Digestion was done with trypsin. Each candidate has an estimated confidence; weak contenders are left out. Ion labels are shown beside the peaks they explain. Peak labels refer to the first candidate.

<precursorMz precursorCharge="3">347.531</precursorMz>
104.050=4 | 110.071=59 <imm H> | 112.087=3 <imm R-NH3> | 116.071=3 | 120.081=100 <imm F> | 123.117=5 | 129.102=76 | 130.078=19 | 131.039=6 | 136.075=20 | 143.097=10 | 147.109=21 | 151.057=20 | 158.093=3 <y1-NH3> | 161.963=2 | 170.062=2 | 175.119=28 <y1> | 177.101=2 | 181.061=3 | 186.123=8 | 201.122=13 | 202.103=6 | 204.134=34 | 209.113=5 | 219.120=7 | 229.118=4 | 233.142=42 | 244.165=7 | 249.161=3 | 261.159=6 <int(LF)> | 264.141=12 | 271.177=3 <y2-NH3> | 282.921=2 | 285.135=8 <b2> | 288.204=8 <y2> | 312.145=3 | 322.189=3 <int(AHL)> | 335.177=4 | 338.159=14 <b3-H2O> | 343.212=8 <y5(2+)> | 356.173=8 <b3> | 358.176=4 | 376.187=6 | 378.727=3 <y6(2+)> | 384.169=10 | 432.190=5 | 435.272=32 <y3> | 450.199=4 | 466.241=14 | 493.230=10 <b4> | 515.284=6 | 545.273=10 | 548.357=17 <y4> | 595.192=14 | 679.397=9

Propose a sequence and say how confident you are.
HFAHLFIR [99%]

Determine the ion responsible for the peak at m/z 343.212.
The ion observed at m/z 343.212 is y5(2+). It represents the last 5 residues (HLFIR), charge 2+.